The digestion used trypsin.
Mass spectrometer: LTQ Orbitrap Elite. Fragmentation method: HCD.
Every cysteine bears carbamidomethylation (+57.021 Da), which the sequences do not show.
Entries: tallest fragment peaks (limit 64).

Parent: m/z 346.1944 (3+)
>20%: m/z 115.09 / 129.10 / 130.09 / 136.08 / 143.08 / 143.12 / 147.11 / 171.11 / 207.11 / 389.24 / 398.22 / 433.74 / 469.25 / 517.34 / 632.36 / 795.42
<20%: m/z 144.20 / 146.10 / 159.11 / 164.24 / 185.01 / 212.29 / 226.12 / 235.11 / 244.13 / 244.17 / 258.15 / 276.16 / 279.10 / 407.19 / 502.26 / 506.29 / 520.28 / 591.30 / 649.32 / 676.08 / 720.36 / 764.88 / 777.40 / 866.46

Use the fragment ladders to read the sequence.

Neutral mass 1035.561 Da (precursor m/z 346.1944, 3+).

Beginning at water plus a proton (19.018), read the y ions from the C-terminus:
y1 147.11: +128.09 = K
y2 276.16: +129.05 = E
y3 389.24: +113.08 = L/I
y4 517.34: +128.10 = K
y5 632.36: +115.02 = D
y6 795.42: +163.06 = Y
y7 866.46: +71.04 = A
From: last y ion; to: whole peptide (MH+); difference: 170.11 = perhaps A + V, or G + L/I (order unknown)

Together the steps give [gap 170.11]AYDKLEK, with each open stretch written as its mass. Leu and Ile weigh the same, so both are written L.

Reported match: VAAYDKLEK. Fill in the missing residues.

VA weighs 170.106, for the gap of 170.11.
Whole peptide: calculated 1035.560 Da, measured 1035.561.

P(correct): 0.99
Marked peaks: 115.09 internal AA-28, 129.10 y1-18, 130.09 y1-17, 136.08 immonium Y, 143.08 internal AA, 143.12 a2, 147.11 y1, 171.11 b2, 207.11 internal AY-28, 235.11 internal AY, 244.13 internal DK, 258.15 y2-18, 276.16 y2, 279.10 internal YD, 389.24 y3, 398.22 y6(2+), 407.19 internal YDK, 433.74 y7(2+), 469.25 y8(2+), 517.34 y4, 520.28 internal YDKL, 632.36 y5, 795.42 y6, 866.46 y7